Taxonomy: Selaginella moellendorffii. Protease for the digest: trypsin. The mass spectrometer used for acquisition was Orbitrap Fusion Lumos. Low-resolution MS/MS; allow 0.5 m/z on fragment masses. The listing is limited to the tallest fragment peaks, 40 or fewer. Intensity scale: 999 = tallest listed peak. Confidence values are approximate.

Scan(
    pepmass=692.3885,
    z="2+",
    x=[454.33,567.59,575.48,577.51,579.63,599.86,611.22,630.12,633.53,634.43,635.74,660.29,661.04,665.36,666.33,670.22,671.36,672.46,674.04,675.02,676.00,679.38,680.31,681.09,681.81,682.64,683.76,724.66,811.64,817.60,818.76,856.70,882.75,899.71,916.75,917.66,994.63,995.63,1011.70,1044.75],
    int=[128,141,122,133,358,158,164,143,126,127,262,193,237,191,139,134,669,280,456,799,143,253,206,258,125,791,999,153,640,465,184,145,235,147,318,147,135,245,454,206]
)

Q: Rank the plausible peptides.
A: ILLQVQNSQNAR
Confidence: 99%

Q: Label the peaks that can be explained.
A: b_5 567.59, y_5 575.48, y_10^2 579.63, parent-18^2 683.76, y_7 817.60, y_7 M+1 818.76, y_8 916.75, y_8 M+1 917.66, y_9 1044.75

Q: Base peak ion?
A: m/z 683.76 is identified as parent-18^2, representing the whole peptide after loss of water.

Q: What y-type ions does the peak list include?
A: y5, y7, y8, y9 and y10.